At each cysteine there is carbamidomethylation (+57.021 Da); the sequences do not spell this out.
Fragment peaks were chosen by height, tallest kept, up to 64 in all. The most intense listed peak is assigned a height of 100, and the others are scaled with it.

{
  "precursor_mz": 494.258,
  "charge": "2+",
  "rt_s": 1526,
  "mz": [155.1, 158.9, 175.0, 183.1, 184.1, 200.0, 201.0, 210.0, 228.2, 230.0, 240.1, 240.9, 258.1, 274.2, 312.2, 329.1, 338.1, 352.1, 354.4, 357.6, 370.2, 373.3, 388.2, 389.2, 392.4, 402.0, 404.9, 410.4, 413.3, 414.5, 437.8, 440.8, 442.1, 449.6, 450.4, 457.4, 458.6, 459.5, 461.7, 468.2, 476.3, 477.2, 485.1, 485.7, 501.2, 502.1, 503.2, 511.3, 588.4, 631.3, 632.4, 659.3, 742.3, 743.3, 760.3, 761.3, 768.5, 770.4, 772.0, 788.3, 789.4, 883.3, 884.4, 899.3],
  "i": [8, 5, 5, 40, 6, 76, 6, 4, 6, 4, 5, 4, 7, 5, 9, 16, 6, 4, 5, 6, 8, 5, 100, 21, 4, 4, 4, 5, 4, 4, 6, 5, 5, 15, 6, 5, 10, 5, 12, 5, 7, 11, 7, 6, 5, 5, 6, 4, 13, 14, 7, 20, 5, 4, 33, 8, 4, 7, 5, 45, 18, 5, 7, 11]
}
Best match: AQEASIPSGK, probability 99%
Modified residues: none
Calculated mass: 986.5033 Da
Bond coverage: 6 of 9
Source protein: 3-oxoacyl-[acyl-carrier-protein] reductase (HMPREF0389_00904, D6GQC9)
Position in protein: 202-211
Stretches of unproven order: P7-K10
Interpreted peaks: b2-17 at 183.1, b2 at 200.0, b3-17 at 312.2, b3 at 329.1, y4-18 at 370.2, y4 at 388.2, y4 M+1 at 389.2, y9(2+) at 458.6, y5 at 501.2, y6 at 588.4, y7 at 659.3, y8-18 at 770.4, y8 at 788.3, y8 M+1 at 789.4, y9-17 at 899.3

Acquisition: The sample was prepared from Filifactor alocis. The sample: material: cells; medium: fastidious anaerobe agar; time: 3 days; extract: tryptic digest (PreOmics iST). Protease for the digest: trypsin. How were the spectra acquired? On Orbitrap Fusion, using HCD. Fragment tolerance: 0.5 m/z.